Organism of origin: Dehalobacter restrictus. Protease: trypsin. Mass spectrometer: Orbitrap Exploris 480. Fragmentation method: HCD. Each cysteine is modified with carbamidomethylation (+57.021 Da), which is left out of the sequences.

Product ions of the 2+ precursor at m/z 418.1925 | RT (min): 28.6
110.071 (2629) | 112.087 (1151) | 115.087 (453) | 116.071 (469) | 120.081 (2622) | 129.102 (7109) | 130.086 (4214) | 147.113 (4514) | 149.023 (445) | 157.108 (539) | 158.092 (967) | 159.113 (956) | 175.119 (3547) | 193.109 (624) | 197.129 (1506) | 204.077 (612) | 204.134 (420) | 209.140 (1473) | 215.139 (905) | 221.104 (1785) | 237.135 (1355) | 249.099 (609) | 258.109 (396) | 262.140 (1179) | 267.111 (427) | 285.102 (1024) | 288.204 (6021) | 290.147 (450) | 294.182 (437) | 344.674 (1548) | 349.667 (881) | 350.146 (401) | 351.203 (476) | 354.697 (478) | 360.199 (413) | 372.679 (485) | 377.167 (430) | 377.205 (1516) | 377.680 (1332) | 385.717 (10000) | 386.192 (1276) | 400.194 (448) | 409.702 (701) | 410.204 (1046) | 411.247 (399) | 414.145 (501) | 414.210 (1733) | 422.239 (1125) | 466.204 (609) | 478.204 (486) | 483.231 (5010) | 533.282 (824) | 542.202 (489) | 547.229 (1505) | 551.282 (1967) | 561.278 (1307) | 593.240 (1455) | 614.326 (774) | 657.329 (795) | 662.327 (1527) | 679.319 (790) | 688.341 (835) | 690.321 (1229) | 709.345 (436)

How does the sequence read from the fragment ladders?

Precursor: m/z 418.1925; charge: 2+; neutral mass: 834.370 Da.

Reading the y ions from the C-terminus, with water plus a proton (19.018) as the start:
y1 147.113: +128.095 = K
y2 294.182: +147.069 = F
y3 351.203: +57.021 = G
y4 422.239: +71.036 = A
y5 551.282: +129.043 = E
y6 688.341: +137.059 = H
Gap between the last y ion and the whole peptide (MH+): 147.04 = M(+15.99)

With a proton (1.007) as the starting point, the b ladder from the N-terminus reads:
b2 285.102: +284.095 = a mass that would fit H + M(+15.99)
b3 414.145: +129.043 = E
b? 542.202: +128.057 = a mass that would fit Q, or A + G
Beyond the last b ion, up to the whole peptide (MH+, less water): 275.17 = a mass that would fit F + K

Peptide matched to the spectrum: M(+15.99)HEAGFK, computed mass 834.369 Da.

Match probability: 99%
Marked peaks:
- imm H, 110.071
- imm F, 120.081
- y1-H2O, 129.102
- y1-NH3, 130.086
- y1, 147.113
- b2-CH4SO, 221.104
- int EAG, 258.109
- b2, 285.102
- y2, 294.182
- y6²⁺, 344.674
- b3-CH4SO, 350.146
- y3, 351.203
- precursor-CH4SO²⁺, 386.192
- b3, 414.145
- y4, 422.239
- b5-CH4SO, 478.204
- b5, 542.202
- y5, 551.282
- y6, 688.341